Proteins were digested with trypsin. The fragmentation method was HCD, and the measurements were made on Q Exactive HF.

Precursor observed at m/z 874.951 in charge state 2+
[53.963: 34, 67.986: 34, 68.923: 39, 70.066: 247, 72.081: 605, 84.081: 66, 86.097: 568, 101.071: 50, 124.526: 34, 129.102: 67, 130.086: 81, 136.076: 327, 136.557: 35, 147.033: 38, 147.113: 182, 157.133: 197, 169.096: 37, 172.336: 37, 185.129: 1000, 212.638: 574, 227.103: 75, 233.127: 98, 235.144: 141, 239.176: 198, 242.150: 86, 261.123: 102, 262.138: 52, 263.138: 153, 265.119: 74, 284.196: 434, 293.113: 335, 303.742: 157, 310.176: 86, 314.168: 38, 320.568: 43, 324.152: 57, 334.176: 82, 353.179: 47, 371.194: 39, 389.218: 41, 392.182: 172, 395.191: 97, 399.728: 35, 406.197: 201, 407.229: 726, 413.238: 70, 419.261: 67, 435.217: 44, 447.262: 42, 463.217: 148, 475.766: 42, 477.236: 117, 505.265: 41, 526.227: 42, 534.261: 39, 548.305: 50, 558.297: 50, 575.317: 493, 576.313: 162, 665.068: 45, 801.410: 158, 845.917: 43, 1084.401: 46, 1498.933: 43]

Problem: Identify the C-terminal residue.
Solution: That is lysine (K).

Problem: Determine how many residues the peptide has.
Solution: Its length is 15 residues.

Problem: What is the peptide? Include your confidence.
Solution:
  IAVYELQMPEPAPYK: 99%

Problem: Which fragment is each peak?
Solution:
m/z 147.113: y1
m/z 310.176: y2
m/z 407.229: y3
m/z 575.317: y5
m/z 801.410: y7
m/z 185.129: b2
m/z 284.196: b3
m/z 447.262: b4
m/z 576.313: b5
m/z 129.102: y1-H2O
m/z 130.086: y1-NH3
m/z 389.218: y3-H2O
m/z 558.297: b5-H2O
m/z 157.133: a2
m/z 548.305: a5
m/z 169.096: int. PA
m/z 227.103: int. PE
m/z 233.127: int. PY-CO
m/z 235.144: int. VY-CO
m/z 242.150: int. LQ
m/z 261.123: int. PY
m/z 263.138: int. VY
m/z 265.119: int. YE-CO
m/z 293.113: int. YE
m/z 334.176: int. AVY
m/z 371.194: int. ELQ
m/z 392.182: int. VYE
m/z 395.191: int. PEPA
m/z 406.197: int. YEL
m/z 463.217: int. AVYE
m/z 505.265: int. VYEL
m/z 70.066: imm(P)
m/z 72.081: imm(V)
m/z 84.081: imm(K-NH3)
m/z 86.097: imm(L/I)
m/z 101.071: imm(Q)
m/z 136.076: imm(Y)

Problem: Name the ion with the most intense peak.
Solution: m/z 185.129 = b2; the first 2 residues (IA), charge 1+.

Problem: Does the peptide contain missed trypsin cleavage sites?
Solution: Missed cleavages: none.